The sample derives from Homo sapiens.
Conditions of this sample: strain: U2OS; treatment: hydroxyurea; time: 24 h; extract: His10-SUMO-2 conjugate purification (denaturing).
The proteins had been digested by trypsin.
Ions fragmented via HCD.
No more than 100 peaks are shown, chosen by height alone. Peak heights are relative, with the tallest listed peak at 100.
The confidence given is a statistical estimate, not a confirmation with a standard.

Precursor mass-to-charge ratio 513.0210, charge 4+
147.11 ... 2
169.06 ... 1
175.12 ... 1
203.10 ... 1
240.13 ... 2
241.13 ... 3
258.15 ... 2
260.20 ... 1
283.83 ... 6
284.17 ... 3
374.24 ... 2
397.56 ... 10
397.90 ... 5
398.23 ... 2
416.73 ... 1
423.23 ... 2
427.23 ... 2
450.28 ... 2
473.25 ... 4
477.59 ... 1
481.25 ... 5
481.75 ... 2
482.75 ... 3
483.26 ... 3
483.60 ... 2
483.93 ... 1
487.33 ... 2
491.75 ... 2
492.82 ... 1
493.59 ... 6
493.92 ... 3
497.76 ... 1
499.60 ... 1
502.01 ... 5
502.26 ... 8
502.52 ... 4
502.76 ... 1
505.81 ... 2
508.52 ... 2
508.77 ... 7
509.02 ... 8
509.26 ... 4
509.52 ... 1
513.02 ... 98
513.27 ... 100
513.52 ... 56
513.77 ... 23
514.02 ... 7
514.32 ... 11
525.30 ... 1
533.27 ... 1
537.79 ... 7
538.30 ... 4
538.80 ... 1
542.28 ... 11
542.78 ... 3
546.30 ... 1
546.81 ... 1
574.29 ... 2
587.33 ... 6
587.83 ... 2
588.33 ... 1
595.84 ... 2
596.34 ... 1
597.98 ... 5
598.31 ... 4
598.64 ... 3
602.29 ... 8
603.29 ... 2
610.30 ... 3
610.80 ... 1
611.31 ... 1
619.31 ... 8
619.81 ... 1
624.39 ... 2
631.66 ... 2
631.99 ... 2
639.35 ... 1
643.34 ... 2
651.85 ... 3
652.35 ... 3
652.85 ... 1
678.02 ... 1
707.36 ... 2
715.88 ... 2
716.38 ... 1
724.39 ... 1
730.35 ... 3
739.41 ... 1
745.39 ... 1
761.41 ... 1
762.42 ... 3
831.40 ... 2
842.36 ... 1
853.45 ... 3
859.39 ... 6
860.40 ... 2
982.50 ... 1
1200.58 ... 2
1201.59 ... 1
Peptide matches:
* TRSQEQEVLERGGRFTR (near certain, 99%)
Modifications: none
Elemental formula: C84H141N31O29
Theoretical neutral mass: 2048.0511 Da
Bond coverage: 10 of 16
Protein match: Apoptotic chromatin condensation inducer in the nucleus (ACIN1, Q9UKV3)
Precursor neutral mass: 2048.055 Da
What each peak is: 175.12 (y1) | 241.13 (b2-NH3) | 258.15 (b2) | 283.83 (y7^3+) | 284.17 (y7^3+ isotope) | 397.56 (y10^3+) | 397.90 (y10^3+ isotope) | 398.23 (y10^3+ 2nd isotope) | 416.73 (y7-NH3^2+) | 423.23 (y3) | 473.25 (b4) | 481.25 (y8-NH3^2+) | 481.75 (y8-NH3^2+ isotope) | 483.26 (y12^3+) | 483.60 (y12^3+ isotope) | 483.93 (y12^3+ 2nd isotope) | 508.52 (parent-H2O^4+) | 508.77 (parent-NH3^4+) | 509.02 (parent-NH3^4+ isotope) | 509.26 (parent-NH3^4+ 2nd isotope) | 509.52 (parent-NH3^4+ 3rd isotope) | 513.02 (parent^4+) | 513.27 (parent^4+ isotope) | 513.52 (parent^4+ 2nd isotope) | 513.77 (parent^4+ 3rd isotope) | 537.79 (y9-NH3^2+) | 538.30 (y9-NH3^2+ isotope) | 538.80 (y9-NH3^2+ 2nd isotope) | 546.30 (y9^2+) | 546.81 (y9^2+ isotope) | 574.29 (a5) | 587.33 (y10-NH3^2+) | 587.83 (y10-NH3^2+ isotope) | 588.33 (y10-NH3^2+ 2nd isotope) | 595.84 (y10^2+) | 596.34 (y10^2+ isotope) | 597.98 (y15^3+) | 598.31 (y15^3+ isotope) | 598.64 (y15^3+ 2nd isotope) | 602.29 (b5) | 603.29 (b5 isotope) | 651.85 (y11-NH3^2+) | 652.35 (y11-NH3^2+ isotope) | 652.85 (y11-NH3^2+ 2nd isotope) | 707.36 (b12^2+) | 715.88 (y12-NH3^2+) | 716.38 (y12-NH3^2+ isotope) | 724.39 (y12^2+) | 730.35 (b6) | 831.40 (a7) | 842.36 (b7-NH3) | 859.39 (b7) | 860.40 (b7 isotope) | 1200.58 (b10) | 1201.59 (b10 isotope)